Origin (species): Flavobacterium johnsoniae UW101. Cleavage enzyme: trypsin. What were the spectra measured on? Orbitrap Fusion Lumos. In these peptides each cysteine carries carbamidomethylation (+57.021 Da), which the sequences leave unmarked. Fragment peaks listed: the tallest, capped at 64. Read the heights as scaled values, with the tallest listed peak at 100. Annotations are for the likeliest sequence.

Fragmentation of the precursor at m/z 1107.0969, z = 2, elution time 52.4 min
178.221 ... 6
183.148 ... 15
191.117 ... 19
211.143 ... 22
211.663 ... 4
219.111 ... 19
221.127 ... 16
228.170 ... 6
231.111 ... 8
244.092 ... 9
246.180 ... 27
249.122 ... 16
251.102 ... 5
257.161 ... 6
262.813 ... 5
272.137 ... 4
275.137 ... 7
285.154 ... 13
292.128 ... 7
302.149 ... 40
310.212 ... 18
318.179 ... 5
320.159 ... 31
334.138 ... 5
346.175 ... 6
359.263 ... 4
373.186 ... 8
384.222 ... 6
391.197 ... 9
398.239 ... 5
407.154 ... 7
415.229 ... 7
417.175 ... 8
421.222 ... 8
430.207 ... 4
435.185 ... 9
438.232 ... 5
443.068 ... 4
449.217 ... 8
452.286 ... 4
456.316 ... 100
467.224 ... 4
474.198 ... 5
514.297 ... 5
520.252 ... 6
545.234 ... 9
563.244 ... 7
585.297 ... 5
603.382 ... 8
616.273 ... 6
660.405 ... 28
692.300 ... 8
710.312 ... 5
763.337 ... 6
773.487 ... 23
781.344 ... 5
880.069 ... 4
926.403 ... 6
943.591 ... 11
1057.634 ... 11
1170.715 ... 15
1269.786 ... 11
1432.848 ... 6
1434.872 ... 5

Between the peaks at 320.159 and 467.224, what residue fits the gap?
Between the peaks lies a gap of 147.065, matching phenylalanine (F), for which the residue mass is 147.068.

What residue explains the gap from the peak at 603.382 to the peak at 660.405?
The distance between the peaks is 57.023, which fits the residue mass of glycine (G), 57.021.

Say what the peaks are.
* 246.18 = y2
* 359.26 = y3
* 456.32 = y4
* 603.38 = y5
* 660.41 = y6
* 773.49 = y7
* 943.59 = y9
* 1057.63 = y10
* 1170.72 = y11
* 1269.79 = y12
* 1432.85 = y13
* 219.11 = b2
* 320.16 = b3
* 467.22 = b4
* 710.31 = b7
* 781.34 = b8
* 228.17 = y2-18
* 302.15 = b3-18
* 449.22 = b4-18
* 520.25 = b5-18
* 692.30 = b7-18
* 763.34 = b8-18
* 926.40 = b9-18
* 191.12 = a2
* 183.15 = internal PI-28
* 211.14 = internal PI
* 221.13 = internal FT-28
* 231.11 = internal FT-18
* 244.09 = internal ADG
* 249.12 = internal FT
* 285.15 = internal ING
* 292.13 = internal GAY
* 310.21 = internal PIV
* 318.18 = internal IGF
* 334.14 = internal FAD
* 384.22 = internal VING
* 391.20 = internal GAYV
* 398.24 = internal INGI
* 407.15 = internal DGAY
* 415.23 = internal IGFP
* 435.19 = internal TFAD

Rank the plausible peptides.
1. AFTFADGAYVINGIIGFPIVK - confident, 99%